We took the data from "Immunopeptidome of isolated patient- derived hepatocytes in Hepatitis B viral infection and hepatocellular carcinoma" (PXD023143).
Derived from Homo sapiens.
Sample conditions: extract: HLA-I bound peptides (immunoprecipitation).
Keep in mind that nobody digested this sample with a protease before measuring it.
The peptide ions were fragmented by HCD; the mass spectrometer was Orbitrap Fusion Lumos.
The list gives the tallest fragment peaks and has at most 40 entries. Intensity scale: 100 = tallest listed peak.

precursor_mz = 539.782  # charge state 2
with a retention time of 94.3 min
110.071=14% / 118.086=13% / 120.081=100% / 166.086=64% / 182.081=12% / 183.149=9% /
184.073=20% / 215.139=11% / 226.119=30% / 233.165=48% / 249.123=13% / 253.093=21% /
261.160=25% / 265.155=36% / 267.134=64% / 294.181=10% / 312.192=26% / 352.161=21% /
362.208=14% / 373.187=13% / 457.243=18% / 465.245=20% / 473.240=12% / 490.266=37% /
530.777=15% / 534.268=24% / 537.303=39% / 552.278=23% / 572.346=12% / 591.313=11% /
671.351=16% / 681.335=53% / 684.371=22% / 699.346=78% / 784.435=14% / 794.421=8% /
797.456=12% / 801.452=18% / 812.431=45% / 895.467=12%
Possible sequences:
- HDVLSFLTF, probability 99%
Theoretical neutral mass: 1077.5495 Da | Intensity explained: 69% | Backbone bonds with an ion: 7 of 8 | Observed mass: 1077.549 Da | Stretches of unproven order: H1-D2
Peak assignments:
110.071  immonium H
120.081  immonium F
166.086  y1+
215.139  int. LT
233.165  int. FL-CO
249.123  y2-H2O+
253.093  b2+
261.160  int. FL
267.134  y2+
352.161  b3+
362.208  y3-H2O+
457.243  b8++
465.245  b4+
530.777  prec-H2O++
534.268  b5-H2O+
552.278  b5+
671.351  a6+
681.335  b6-H2O+
699.346  b6+
784.435  a7+
794.421  b7-H2O+
812.431  b7+
895.467  b8-H2O+